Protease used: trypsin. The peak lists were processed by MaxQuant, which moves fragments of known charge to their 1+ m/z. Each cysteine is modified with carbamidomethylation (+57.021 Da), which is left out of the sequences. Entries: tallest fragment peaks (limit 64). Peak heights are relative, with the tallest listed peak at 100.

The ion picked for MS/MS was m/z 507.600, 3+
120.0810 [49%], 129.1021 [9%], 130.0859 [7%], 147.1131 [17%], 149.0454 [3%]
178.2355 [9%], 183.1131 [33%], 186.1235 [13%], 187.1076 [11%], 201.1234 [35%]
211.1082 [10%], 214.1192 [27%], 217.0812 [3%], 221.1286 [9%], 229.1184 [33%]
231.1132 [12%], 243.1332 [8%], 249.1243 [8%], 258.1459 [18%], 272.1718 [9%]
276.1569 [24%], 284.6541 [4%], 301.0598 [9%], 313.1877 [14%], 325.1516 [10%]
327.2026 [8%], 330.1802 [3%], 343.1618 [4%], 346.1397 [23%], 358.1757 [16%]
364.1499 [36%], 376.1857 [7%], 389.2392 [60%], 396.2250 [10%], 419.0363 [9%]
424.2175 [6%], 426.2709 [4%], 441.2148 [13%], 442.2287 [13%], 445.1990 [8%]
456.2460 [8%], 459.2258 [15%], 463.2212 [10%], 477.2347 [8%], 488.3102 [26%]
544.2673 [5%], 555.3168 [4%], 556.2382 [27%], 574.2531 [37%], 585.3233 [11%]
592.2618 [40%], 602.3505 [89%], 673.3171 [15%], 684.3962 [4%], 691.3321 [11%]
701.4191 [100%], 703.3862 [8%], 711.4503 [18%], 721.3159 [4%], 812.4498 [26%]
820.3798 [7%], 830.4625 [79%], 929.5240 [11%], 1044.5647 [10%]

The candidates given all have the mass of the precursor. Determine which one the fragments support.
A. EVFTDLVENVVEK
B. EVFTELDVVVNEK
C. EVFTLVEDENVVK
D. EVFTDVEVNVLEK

(D)
In terms of matched b and y ions, the counts are 8 for A, 6 for B, 5 for C and 15 for D.

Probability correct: 99%
Ion assignments: 147.1131: y1, 276.1569: y2, 389.2392: y3, 488.3102: y4, 602.3505: y5, 701.4191: y6, 830.4625: y7, 929.5240: y8, 1044.5647: y9, 229.1184: b2, 376.1857: b3, 477.2347: b4, 592.2618: b5, 691.3321: b6, 820.3798: b7, 129.1021: y1-H2O, 130.0859: y1-NH3, 258.1459: y2-H2O, 585.3233: y5-NH3, 684.3962: y6-NH3, 812.4498: y7-H2O, 211.1082: b2-H2O, 358.1757: b3-H2O, 459.2258: b4-H2O, 574.2531: b5-H2O, 673.3171: b6-H2O, 201.1234: a2, 186.1235: VN-CO internal, 214.1192: VN internal, 217.0812: TD internal, 221.1286: FT-CO internal, 231.1132: FT-H2O internal, 243.1332: LE internal, 249.1243: FT internal, 313.1877: VNV internal, 325.1516: EVN-H2O internal, 327.2026: NVL internal, 343.1618: EVN internal, 346.1397: FTD-H2O internal, 364.1499: FTD internal, 426.2709: VNVL internal, 442.2287: VEVN internal, 456.2460: NVLE internal, 463.2212: VFTD internal, 120.0810: Imm-F